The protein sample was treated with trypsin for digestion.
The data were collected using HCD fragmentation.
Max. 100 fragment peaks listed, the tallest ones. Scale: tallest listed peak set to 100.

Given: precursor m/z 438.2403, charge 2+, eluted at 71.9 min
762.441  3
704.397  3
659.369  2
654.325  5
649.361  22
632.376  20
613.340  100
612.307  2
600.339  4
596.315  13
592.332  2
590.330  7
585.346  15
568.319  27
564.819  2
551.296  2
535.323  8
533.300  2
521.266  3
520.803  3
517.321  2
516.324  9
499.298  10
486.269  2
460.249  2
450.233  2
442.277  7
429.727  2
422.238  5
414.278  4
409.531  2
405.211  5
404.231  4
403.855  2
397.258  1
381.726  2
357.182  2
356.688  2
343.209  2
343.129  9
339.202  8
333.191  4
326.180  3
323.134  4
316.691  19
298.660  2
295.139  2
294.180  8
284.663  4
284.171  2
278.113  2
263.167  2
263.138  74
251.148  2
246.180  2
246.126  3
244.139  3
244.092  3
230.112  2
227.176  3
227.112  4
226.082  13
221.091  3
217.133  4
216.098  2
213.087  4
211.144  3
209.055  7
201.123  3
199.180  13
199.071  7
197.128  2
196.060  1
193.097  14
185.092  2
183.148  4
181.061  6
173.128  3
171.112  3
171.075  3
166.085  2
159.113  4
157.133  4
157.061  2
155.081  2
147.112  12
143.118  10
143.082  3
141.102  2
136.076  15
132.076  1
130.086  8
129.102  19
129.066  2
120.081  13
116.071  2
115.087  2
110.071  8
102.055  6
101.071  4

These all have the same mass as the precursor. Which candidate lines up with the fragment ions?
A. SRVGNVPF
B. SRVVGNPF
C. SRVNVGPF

B, which is SRVVGNPF.

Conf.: 0.99
Peaks accounted for:
b6: 613.340
y2: 263.138
a6: 585.346
imm. F: 120.081
b6-NH3: 596.315
b5: 499.298
b4: 442.277
b2-NH3: 227.112
a4: 414.278
b2: 244.139
b3-NH3: 326.180
precursor-NH3(2+): 429.727
b3: 343.209
b6-NH3(2+): 298.660
y1: 166.085